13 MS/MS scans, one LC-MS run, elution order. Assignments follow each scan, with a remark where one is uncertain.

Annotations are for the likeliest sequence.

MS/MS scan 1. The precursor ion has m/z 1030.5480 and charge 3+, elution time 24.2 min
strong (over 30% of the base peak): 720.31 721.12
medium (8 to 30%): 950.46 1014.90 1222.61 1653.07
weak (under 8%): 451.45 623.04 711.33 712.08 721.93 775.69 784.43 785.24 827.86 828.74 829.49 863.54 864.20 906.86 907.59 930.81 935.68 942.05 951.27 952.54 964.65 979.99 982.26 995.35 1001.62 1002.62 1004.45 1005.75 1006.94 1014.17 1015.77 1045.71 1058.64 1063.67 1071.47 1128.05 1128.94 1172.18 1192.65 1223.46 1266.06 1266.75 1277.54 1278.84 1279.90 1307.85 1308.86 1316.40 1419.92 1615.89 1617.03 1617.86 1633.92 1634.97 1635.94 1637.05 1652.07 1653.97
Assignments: 451.45 is y1 +K[TMTpro], 863.54 is y5, 720.31 is y10²⁺, 906.86 is y14²⁺, 950.46 is b10, 1637.05 is y12-NH3, 1633.92 is b17-H2O, 951.27 is b10 M+1
Top candidate: SLTSATSTSNIQSSASQPPRPQQGQVK[TMTpro] - 0.90
Chemical formula: C122[13C]7H218N38[15N]2O47
Monoisotopic mass: 3088.6074 Da
Share of listed intensity explained: 40%
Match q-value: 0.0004

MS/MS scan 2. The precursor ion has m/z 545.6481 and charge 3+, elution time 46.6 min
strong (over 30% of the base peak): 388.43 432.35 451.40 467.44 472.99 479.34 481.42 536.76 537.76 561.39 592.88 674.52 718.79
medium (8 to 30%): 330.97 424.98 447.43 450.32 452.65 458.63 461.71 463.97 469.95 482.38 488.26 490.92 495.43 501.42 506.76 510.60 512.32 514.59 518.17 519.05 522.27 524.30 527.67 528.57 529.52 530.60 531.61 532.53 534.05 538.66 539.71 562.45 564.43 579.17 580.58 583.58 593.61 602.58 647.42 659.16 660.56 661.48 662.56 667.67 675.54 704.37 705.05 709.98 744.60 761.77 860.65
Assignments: 432.35 is y4, 561.39 is y5 +E, 674.52 is y6 +L, 860.65 is y7 +W, 488.26 is y8²⁺ +D, 761.77 is y10²⁺ +NK[TMTpro], 660.56 is b3 +INK[TMTpro], 330.97 is b3²⁺, 388.43 is b4²⁺ +D, 481.42 is b5²⁺ +W, 537.76 is b6²⁺ +L, 602.58 is b7²⁺ +E, 562.45 is y5 M+1, 675.54 is y6 M+1
Top candidate: INK[TMTpro]DWLEGTVR - 0.98
Chemical formula: C67[13C]7H120N18[15N]2O21
Monoisotopic mass: 1633.9112 Da
Share of listed intensity explained: 33%
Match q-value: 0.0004

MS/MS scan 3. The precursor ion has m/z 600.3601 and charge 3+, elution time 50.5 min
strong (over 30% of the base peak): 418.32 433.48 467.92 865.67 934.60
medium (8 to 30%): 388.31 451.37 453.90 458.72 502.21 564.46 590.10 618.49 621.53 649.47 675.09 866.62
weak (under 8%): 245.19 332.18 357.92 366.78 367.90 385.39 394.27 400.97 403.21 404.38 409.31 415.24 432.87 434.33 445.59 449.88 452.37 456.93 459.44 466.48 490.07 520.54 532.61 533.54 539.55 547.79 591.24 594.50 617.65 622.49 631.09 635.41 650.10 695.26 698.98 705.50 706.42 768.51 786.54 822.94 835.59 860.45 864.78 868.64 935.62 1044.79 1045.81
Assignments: 451.37 is y1 +K[TMTpro], 564.46 is y2 +L, 621.53 is y3 +G, 768.51 is y4 +F, 865.67 is y5 +P, 433.48 is y5²⁺, 649.47 is y6²⁺ +K[TMTpro], 698.98 is y7²⁺ +V, 332.18 is b3 +SDE, 403.21 is b4 +A, 502.21 is b5 +V, 934.60 is b6 +K[TMTpro], 467.92 is b6²⁺, 590.10 is b8²⁺ +PF, 618.49 is b9²⁺ +G, 675.09 is b10²⁺ +L, 458.72 is b6-H2O²⁺, 452.37 is y1 M+1, 622.49 is y3 M+1, 866.62 is y5 M+1, 935.62 is b6 M+1
Top candidate: SDEAVK[TMTpro]PFGLK[TMTpro] - 0.99
Chemical formula: C70[13C]14H137N15[15N]4O23
Monoisotopic mass: 1798.0486 Da
Share of listed intensity explained: 71%
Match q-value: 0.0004

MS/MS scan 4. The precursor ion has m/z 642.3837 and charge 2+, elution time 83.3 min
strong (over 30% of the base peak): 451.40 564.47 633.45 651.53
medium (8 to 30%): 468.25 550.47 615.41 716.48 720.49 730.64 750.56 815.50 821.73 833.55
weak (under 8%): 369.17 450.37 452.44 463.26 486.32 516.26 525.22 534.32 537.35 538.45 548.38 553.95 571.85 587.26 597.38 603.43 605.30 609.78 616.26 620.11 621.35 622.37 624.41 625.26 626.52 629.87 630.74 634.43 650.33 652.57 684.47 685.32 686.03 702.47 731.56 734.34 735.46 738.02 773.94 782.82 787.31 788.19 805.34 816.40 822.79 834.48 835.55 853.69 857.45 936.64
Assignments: 451.40 is y1 +K[TMTpro], 564.47 is y2 +L, 651.53 is y3 +S, 750.56 is y4 +V, 821.73 is y5 +A, 936.64 is y6 +D, 463.26 is b4, 534.32 is b5 +A, 720.49 is b7 +VS, 833.55 is b8 +L, 615.41 is b6-H2O, 702.47 is b7-H2O, 815.50 is b8-H2O, 452.44 is y1 M+1, 616.26 is b6-H2O M+1, 652.57 is y3 M+1, 816.40 is b8-H2O M+1, 822.79 is y5 M+1, 834.48 is b8 M+1
Top candidate: FSLDAVSLK[TMTpro] - 0.99
Chemical formula: C53[13C]7H99N11[15N]2O17
Monoisotopic mass: 1282.7457 Da
Share of listed intensity explained: 58%
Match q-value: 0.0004

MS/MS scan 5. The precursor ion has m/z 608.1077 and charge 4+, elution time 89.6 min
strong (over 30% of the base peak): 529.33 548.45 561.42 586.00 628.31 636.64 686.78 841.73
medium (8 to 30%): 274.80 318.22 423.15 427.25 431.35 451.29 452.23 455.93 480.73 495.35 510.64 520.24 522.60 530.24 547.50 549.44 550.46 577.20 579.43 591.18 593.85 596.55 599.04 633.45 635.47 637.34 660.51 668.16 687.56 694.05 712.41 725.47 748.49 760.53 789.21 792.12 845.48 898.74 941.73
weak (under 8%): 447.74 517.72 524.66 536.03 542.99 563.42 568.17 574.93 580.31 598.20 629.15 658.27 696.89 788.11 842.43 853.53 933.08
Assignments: 451.29 is y1 +K[TMTpro], 548.45 is y2 +P, 274.80 is y2²⁺, 635.47 is y3 +S, 748.49 is y4 +L, 522.60 is y7²⁺ +PVV, 686.78 is y10²⁺ +ITD, 760.53 is y11²⁺ +F, 789.21 is y12²⁺ +G, 596.55 is b2 +K[TMTpro]Y, 725.47 is b3 +E, 853.53 is b4 +Q, 455.93 is b5²⁺ +G, 529.33 is b6²⁺ +F, 586.00 is b7²⁺ +I, 636.64 is b8²⁺ +T, 694.05 is b9²⁺ +D, 792.12 is b11²⁺ +PV, 841.73 is b12²⁺ +V, 941.73 is b14²⁺ +LS, 579.43 is b2-NH3, 452.23 is y1 M+1, 549.44 is y2 M+1, 580.31 is b2-NH3 M+1
Top candidate: K[TMTpro]YEQGFITDPVVLSPK[TMTpro] - 0.80 / [TMTpro]-KYEQGFITDPVVLSPK[TMTpro] - 0.15

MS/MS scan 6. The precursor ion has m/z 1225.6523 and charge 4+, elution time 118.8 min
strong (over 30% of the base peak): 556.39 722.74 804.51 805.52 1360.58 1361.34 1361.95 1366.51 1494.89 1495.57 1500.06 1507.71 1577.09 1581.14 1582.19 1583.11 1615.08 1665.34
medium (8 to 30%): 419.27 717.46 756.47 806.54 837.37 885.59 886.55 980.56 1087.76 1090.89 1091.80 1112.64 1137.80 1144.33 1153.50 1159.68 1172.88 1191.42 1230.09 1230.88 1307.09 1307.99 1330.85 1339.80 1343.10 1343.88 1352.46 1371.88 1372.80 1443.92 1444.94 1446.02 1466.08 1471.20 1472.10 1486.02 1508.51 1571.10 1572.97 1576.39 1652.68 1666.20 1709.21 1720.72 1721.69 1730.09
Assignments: 419.27 is y3 +PFR, 556.39 is y4 +H, 756.47 is y6 +TV, 885.59 is y7 +E, 1112.64 is y9 +NI, 1371.88 is y11 +MQ, 1090.89 is y18²⁺, 1307.09 is y19²⁺ +K[TMTpro], 1471.20 is y22²⁺ +EQA, 717.46 is b4, 804.51 is b5 +S, 1087.76 is b8 +PSV, 1330.85 is b10 +EN, 1443.92 is b11 +I, 1144.33 is b19²⁺, 1360.58 is b20²⁺ +K[TMTpro], 980.56 is y8-H2O, 805.52 is b5 M+1, 1372.80 is y11 M+1
Top candidate: [TMTpro]-VAQNSPSVENIQTSQAEQAK[TMTpro]PLQEDILMQNIETVHPFR via the M+1 peak - 0.50 / [TMTpro]-VAQNSPSVENIQ[Deamidated]TSQAEQAK[TMTpro]PLQEDILMQNIETVHPFR - 0.10 / [TMTpro]-VAQNSPSVENIQTSQAEQAK[TMTpro]PLQEDILMQ[Deamidated]NIETVHPFR - 0.10 / [TMTpro]-VAQNSPSVEN[Deamidated]IQTSQAEQAK[TMTpro]PLQEDILMQNIETVHPFR - 0.05

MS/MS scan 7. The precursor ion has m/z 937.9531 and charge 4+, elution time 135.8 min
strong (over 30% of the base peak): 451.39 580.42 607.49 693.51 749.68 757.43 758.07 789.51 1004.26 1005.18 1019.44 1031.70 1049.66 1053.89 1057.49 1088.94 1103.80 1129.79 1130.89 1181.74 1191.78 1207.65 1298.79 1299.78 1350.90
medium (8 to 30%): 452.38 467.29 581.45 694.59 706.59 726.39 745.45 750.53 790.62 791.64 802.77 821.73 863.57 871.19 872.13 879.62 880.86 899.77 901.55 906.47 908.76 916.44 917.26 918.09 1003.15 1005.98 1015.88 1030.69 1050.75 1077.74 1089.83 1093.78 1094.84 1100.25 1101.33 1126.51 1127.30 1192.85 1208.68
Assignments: 451.39 is y1 +K[TMTpro], 580.42 is y2 +E, 693.51 is y3 +L, 879.62 is y4 +W, 1298.79 is y7 +QYQ, 1126.51 is y15²⁺, 789.51 is b5, 1049.66 is b7 +FL, 1004.26 is b14²⁺, 1030.69 is b15-H2O²⁺, 452.38 is y1 M+1, 581.45 is y2 M+1, 694.59 is y3 M+1, 790.62 is b5 M+1
Top candidate: [TMTpro]-SNPSVFLC[Carbamidomethyl]QC[Carbamidomethyl]SC[Carbamidomethyl]YVAEDQQYQWLEK[TMTpro] via the M+1 peak - 0.65 / [TMTpro]-SNPSVFLC[Carbamidomethyl]QC[Carbamidomethyl]SC[Carbamidomethyl]YVAEDQQ[Deamidated]YQWLEK[TMTpro] - 0.05 / [TMTpro]-SNPSVFLC[Carbamidomethyl]QC[Carbamidomethyl]SC[Carbamidomethyl]YVAEDQQYQ[Deamidated]WLEK[TMTpro] - 0.05 / [TMTpro]-SNPSVFLC[Carbamidomethyl]QC[Carbamidomethyl]SC[Carbamidomethyl]YVAEDQ[Deamidated]QYQWLEK[TMTpro] - 0.05

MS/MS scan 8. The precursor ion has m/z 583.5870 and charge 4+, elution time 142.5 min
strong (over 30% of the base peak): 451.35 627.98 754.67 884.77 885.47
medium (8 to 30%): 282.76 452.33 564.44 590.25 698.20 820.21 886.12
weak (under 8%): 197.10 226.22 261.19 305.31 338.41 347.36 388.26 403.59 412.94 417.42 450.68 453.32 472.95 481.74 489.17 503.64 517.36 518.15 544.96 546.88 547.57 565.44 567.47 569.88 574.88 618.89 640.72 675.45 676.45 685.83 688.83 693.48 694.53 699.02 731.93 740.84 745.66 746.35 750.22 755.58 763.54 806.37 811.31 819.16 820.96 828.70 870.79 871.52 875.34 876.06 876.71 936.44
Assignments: 451.35 is y1 +K[TMTpro], 564.44 is y2 +I, 282.76 is y2²⁺, 693.48 is y3 +E, 347.36 is y3²⁺, 750.22 is y10²⁺, 417.42 is b5²⁺, 698.20 is b10²⁺, 754.67 is b11²⁺ +I, 820.21 is b12²⁺ +M, 884.77 is b13²⁺ +E, 452.33 is y1 M+1, 565.44 is y2 M+1, 694.53 is y3 M+1
Top candidate: TADK[TMTpro]IEGFLDIMEIK[TMTpro] - 0.99
Chemical formula: C93[13C]14H177N19[15N]4O31S
Monoisotopic mass: 2330.3053 Da
Share of listed intensity explained: 57%
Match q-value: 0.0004

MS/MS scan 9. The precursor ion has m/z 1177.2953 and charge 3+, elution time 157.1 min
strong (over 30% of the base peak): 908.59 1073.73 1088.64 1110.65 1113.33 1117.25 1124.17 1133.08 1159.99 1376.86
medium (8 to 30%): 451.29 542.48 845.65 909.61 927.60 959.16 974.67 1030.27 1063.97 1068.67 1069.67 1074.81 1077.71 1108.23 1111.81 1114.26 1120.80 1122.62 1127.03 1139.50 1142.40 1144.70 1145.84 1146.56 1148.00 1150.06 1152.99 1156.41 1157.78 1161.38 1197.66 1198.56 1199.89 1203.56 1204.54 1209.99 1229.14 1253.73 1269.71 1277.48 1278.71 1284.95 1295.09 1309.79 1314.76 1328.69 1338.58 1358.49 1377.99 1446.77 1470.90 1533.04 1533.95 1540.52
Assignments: 451.29 is y1 +K[TMTpro], 908.59 is y6, 1068.67 is y7 +C[Carbamidomethyl], 1197.66 is y8 +E, 1470.90 is y11 +SSV, 1077.71 is y18²⁺, 1127.03 is y19²⁺ +V, 1229.14 is y21²⁺ +GM[Oxidation], 845.65 is b5, 974.67 is b6 +E, 1073.73 is b7 +V, 1376.86 is b10 +GM[Oxidation]V, 1533.04 is b12 +GV, 1540.52 is b27²⁺, 1278.71 is y22²⁺ or y9-H2O, 909.61 is y6 M+1, 1069.67 is y7 M+1, 1074.81 is b7 M+1, 1377.99 is b10 M+1, 1533.95 is b12 M+1
Top candidate: [TMTpro]-VAEQLEVGM[Oxidation]VGVN[Deamidated]EGLISSVEC[Carbamidomethyl]PFGGVK[TMTpro] - 0.60 / [TMTpro]-VAEQLEVGM[Oxidation]VGVNEGLISSVEC[Carbamidomethyl]PFGGVK[TMTpro] via the M+1 peak - 0.15

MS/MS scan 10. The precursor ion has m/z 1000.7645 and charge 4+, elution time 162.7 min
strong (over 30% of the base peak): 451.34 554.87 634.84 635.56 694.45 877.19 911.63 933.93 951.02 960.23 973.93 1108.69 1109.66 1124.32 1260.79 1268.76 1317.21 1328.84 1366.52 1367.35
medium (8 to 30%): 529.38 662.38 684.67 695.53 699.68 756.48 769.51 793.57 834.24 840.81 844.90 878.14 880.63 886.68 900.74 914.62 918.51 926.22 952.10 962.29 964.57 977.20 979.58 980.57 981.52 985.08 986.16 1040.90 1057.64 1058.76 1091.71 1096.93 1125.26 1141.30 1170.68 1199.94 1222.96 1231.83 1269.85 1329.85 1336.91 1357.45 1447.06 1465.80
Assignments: 451.34 is y1 +K[TMTpro], 694.45 is y3 +DQ, 793.57 is y4 +V, 880.63 is y5 +S, 1108.69 is y7 +PM, 554.87 is y7²⁺, 1268.76 is y8 +C[Carbamidomethyl], 634.84 is y8²⁺, 684.67 is y9²⁺ +V, 769.51 is y11²⁺ +GL, 877.19 is y13²⁺ +SQ, 1199.94 is y19²⁺, 662.38 is b3 +[TMTpro]-NQD, 1057.64 is b7, 1170.68 is b8 +L, 1328.84 is b10 +SA, 960.23 is b15²⁺, 1124.32 is b18²⁺ +SQL, 1231.83 is b20²⁺ +SQ, 1366.52 is b23²⁺ +GLV, 951.02 is b15-H2O²⁺, 1357.45 is b23-H2O²⁺, 529.38 is b2-H2O or b7²⁺, 1091.71 is y17²⁺ or y7-NH3, 695.53 is y3 M+1, 1058.76 is b7 M+1, 1109.66 is y7 M+1, 1269.85 is y8 M+1, 1329.85 is b10 M+1
Top candidate: [TMTpro]-NQDPANILSAC[Carbamidomethyl]LSETSQLSQGLVC[Carbamidomethyl]PMSVDQK[TMTpro] via the M+1 peak - 0.80 / [TMTpro]-NQDPANILSAC[Carbamidomethyl]LSETSQLSQ[Deamidated]GLVC[Carbamidomethyl]PMSVDQK[TMTpro] - 0.05

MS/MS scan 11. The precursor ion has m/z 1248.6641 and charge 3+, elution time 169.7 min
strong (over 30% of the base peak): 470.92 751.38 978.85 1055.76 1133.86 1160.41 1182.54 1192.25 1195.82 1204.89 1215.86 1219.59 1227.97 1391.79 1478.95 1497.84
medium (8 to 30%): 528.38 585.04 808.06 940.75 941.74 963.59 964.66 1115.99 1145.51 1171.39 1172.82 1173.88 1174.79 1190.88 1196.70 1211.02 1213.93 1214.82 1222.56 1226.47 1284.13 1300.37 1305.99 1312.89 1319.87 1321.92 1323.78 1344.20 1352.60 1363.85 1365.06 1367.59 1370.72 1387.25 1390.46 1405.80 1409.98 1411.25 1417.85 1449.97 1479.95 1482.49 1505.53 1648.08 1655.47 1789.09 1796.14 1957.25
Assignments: 940.75 is y3 +GK[TMTpro]K[TMTpro], 470.92 is y3²⁺, 1055.76 is y4 +N[Deamidated], 528.38 is y4²⁺, 585.04 is y5²⁺ +L, 808.06 is y9²⁺, 978.85 is y12²⁺ +PED, 1133.86 is y14²⁺ +FY, 751.38 is b4, 963.59 is b6 +PD, 1363.85 is b10, 1478.95 is b11 +D, 1789.09 is b13 +FY, 1449.97 is y8-H2O, 941.74 is y3 M+1, 1479.95 is b11 M+1
Top candidate: [TMTpro]-LMSDPDSSIIDFYPEDFAIDLN[Deamidated]GK[TMTpro]K[TMTpro] - 0.90
Chemical formula: C151[13C]21H266N30[15N]6O53S
Monoisotopic mass: 3742.9473 Da
Share of listed intensity explained: 26%
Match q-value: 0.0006

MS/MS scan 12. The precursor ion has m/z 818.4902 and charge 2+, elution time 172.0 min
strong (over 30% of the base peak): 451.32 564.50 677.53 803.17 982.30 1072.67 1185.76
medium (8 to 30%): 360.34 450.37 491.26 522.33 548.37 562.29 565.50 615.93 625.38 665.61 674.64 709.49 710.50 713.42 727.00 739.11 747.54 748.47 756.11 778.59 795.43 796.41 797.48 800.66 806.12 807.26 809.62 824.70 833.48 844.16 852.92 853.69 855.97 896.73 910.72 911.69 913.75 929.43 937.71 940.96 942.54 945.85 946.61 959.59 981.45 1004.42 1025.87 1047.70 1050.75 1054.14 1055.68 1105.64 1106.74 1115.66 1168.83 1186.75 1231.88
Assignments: 451.32 is y1 +K[TMTpro], 564.50 is y2 +L, 677.53 is y3 +I, 824.70 is y4 +F, 937.71 is y5 +L, 1050.75 is y6 +L, 959.59 is b8, 1072.67 is b9 +I, 1185.76 is b10 +L, 795.43 is b7-NH3, 942.54 is b8-NH3, 809.62 is precursor-H2O²⁺, 565.50 is y2 M+1, 1186.75 is b10 M+1
Top candidate: DNNELLLFILK[TMTpro] - 0.99
Chemical formula: C70[13C]7H127N15[15N]2O21
Monoisotopic mass: 1634.9568 Da
Share of listed intensity explained: 43%
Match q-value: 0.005

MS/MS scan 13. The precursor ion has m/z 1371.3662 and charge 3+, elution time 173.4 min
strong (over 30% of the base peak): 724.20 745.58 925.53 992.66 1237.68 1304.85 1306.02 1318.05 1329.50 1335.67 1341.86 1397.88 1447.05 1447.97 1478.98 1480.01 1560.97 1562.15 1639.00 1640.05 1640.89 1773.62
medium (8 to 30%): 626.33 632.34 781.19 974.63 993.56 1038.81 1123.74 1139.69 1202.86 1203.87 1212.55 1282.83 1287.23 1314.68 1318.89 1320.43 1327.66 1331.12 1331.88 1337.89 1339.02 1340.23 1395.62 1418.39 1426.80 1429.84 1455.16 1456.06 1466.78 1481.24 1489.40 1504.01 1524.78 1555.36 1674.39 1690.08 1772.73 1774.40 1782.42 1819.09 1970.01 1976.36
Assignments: 626.33 is y5, 925.53 is y8 +GLE, 1038.81 is y9 +L, 1139.69 is y10 +T, 1447.05 is y13 +PPL, 724.20 is y13²⁺, 1504.01 is y14 +G, 1560.97 is y15 +G, 781.19 is y15²⁺, 1690.08 is y16 +E, 1819.09 is y17 +E, 1455.16 is y26²⁺, 745.58 is b4, 992.66 is b6 +SC[Carbamidomethyl], 1478.98 is b10, 1639.00 is b11 +C[Carbamidomethyl], 1304.85 is b20²⁺, 1429.84 is y13-NH3, 974.63 is b6-H2O, 1337.89 is a9, 1202.86 is b8 or b18-H2O²⁺, 993.56 is b6 M+1, 1447.97 is y13 M+1, 1480.01 is b10 M+1, 1562.15 is y15 M+1, 1640.05 is b11 M+1
Top candidate: [TMTpro]-AQQISC[Carbamidomethyl]PLYLC[Carbamidomethyl]PMLEALEEGGPPLTLGLEGEHQR via the M+1 peak - 0.75

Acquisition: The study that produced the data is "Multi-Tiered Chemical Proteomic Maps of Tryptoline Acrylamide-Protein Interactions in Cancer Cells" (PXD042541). Sample species: Homo sapiens. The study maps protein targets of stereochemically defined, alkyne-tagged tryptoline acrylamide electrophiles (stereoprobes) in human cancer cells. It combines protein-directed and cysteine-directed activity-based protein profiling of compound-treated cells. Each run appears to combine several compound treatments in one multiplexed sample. Sample details: strain: Ramos; material: cells. Proteolysis: trypsin. Fragmentation technique: CID. Fragment m/z values are accurate only to about 0.5.